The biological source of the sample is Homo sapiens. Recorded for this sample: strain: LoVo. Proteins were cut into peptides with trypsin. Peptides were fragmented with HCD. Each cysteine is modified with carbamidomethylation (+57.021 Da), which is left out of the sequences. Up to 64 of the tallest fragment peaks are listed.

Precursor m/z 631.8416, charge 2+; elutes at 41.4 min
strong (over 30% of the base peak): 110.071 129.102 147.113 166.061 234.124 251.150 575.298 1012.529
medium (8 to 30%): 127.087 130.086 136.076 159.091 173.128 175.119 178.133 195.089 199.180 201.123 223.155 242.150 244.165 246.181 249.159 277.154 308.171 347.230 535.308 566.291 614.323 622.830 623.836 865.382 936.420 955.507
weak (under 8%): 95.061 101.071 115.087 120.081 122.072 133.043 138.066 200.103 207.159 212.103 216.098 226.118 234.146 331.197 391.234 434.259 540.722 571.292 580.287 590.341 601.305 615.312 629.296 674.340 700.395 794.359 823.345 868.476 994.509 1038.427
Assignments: 147.113 = y1 +K, 246.181 = y2 +V, 347.230 = y3 +T, 434.259 = y4 +S, 535.308 = y5 +T, 868.476 = y8 +SFV, 955.507 = y9 +S, 1012.529 = y10 +G, 575.298 = y11^2 +H, 251.150 = b2 +IH, 308.171 = b3 +G, 129.102 = y1-H2O, 130.086 = y1-NH3, 994.509 = y10-H2O, 566.291 = y11-H2O^2, 223.155 = a2, 622.830 = precursor-H2O^2, 173.128 = internal VT-CO, 195.089 = internal HG, 201.123 = internal VT, 110.071 = H immonium, 120.081 = F immonium
Matches:
1) IHGSSFVTSTVK (99%)
Chemical formula: C56H91N15O18
Monoisotopic mass: 1261.6667 Da
Mass error: +1.6 ppm
Cleavages seen: 9 of 11
From protein: YEATS domain-containing protein 2 (YEATS2, Q9ULM3)
Taxon: Homo sapiens
Residues whose order the peaks leave open: S5-V7